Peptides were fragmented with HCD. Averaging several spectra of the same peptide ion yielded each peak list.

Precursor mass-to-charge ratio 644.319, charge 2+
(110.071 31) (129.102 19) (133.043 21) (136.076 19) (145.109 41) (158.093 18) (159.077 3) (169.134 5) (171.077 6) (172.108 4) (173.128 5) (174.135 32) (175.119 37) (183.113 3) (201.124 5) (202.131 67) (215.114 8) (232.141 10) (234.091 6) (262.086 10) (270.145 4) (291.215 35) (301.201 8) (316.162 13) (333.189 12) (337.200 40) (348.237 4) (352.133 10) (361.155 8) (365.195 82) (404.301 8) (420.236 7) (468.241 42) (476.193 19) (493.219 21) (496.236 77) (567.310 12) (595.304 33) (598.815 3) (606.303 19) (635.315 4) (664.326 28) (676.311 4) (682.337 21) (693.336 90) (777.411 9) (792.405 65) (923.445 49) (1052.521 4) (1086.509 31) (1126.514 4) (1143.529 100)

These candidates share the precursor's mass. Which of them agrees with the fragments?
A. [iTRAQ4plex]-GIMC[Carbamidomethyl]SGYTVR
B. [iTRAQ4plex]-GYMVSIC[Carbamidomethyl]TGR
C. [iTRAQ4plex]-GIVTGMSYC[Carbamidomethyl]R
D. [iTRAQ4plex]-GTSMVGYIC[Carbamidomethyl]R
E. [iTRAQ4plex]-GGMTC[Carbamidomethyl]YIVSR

B; [iTRAQ4plex]-GYMVSIC[Carbamidomethyl]TGR. Count of matched b and y ions: 7 for A, 14 for B, 3 for C, 4 for D and 3 for E.

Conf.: 99%
Assigned peaks: 133.043 -> imm(C(cam)), 136.076 -> imm(Y), 145.109 -> intact tag, 158.093 -> y1-NH3, 159.077 -> internal-TG, 173.128 -> internal-SI-CO, 174.135 -> a1, 175.119 -> y1, 183.113 -> internal-SI-H2O, 201.124 -> internal-SI, 202.131 -> b1, 215.114 -> y2-NH3, 232.141 -> y2, 234.091 -> internal-C[Carbamidomethyl]T-CO, 262.086 -> internal-C[Carbamidomethyl]T, 316.162 -> y3-NH3, 333.189 -> y3, 337.200 -> a2, 361.155 -> internal-SIC[Carbamidomethyl], 365.195 -> b2, 468.241 -> a3, 476.193 -> y4-NH3, 493.219 -> y4, 496.236 -> b3, 567.310 -> a4, 595.304 -> b4, 606.303 -> y5, 635.315 -> prec-H2O^2, 664.326 -> b5-H2O, 676.311 -> y6-NH3, 682.337 -> b5, 693.336 -> y6, 777.411 -> b6-H2O, 792.405 -> y7, 923.445 -> y8, 1086.509 -> y9